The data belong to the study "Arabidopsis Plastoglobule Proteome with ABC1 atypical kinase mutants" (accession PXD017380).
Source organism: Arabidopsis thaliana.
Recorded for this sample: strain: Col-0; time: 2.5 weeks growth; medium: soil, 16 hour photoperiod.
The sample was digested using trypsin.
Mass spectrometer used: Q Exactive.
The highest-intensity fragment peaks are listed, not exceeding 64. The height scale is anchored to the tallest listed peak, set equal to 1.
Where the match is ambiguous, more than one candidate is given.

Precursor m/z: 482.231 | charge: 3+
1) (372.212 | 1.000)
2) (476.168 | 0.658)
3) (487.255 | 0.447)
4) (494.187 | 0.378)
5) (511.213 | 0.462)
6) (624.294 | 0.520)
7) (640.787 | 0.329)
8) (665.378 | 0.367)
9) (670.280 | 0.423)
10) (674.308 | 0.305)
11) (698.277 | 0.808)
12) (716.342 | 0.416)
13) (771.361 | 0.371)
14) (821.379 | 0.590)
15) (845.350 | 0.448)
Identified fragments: 511.213 y4 | 624.294 y5 | 771.361 y6 | 674.308 b6 | 821.379 b7 | 494.187 y4-17 | 640.787 b11-18^2
Matches: {"KPDFDAFIDPQK + an aluminium ion in place of three protons (+23.958 Da) (site open)": "low, 40%"}